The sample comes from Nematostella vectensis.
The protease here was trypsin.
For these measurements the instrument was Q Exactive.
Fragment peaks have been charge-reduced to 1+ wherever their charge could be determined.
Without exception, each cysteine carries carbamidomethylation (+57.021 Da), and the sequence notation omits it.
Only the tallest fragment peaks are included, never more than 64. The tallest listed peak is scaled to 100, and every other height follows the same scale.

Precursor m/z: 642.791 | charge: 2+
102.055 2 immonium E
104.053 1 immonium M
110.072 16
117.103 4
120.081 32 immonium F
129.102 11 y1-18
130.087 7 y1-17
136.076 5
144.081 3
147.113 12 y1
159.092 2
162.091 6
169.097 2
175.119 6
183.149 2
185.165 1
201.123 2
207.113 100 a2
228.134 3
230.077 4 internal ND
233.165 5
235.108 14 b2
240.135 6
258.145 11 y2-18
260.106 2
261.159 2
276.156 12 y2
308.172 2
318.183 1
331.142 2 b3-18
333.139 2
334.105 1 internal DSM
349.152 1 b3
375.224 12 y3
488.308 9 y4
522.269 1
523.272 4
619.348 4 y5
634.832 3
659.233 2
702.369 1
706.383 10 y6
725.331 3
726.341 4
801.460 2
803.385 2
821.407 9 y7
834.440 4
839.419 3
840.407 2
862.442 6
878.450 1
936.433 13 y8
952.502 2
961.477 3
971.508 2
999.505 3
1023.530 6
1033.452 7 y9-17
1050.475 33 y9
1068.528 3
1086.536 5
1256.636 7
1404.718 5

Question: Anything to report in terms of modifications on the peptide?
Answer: No modifications to list.

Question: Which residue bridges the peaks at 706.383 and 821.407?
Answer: The observed gap, 115.024, agrees with the residue mass of aspartate (D), 115.027.

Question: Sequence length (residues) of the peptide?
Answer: 11 residues.

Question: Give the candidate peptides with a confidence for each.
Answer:
* SFNDDSMLVEK: very strong